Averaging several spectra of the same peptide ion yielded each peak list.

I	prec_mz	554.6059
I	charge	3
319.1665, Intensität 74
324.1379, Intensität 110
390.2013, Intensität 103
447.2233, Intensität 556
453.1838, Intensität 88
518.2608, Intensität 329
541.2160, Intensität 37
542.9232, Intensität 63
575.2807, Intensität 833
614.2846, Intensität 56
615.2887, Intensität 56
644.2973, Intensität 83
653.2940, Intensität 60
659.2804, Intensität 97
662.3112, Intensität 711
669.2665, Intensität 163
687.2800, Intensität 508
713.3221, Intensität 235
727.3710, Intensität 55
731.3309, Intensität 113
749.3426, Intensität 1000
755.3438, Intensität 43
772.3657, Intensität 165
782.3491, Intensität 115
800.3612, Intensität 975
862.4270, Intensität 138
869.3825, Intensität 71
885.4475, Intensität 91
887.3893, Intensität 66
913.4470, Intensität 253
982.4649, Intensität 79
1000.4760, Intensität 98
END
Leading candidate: WHESFLLSSGAGAGSR
Confidence in the match: confident
PTMs: none; Theoretical neutral mass: 1660.7958 Da; Bonds covered: 11 of 15
What each peak is:
749.3426 y9
800.3612 b6
575.2807 y7
662.3112 y8
447.2233 y5
687.2800 b5
518.2608 y6
913.4470 b7
772.3657 a6
669.2665 b5-H2O
862.4270 y10
782.3491 b6-H2O
731.3309 y9-H2O
324.1379 b2
390.2013 y4
1000.4760 b8
659.2804 a5
885.4475 a7
453.1838 b3
644.2973 y8-H2O
982.4649 b8-H2O
319.1665 y3

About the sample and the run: Sample from Zea mays. Dissociation method: CID.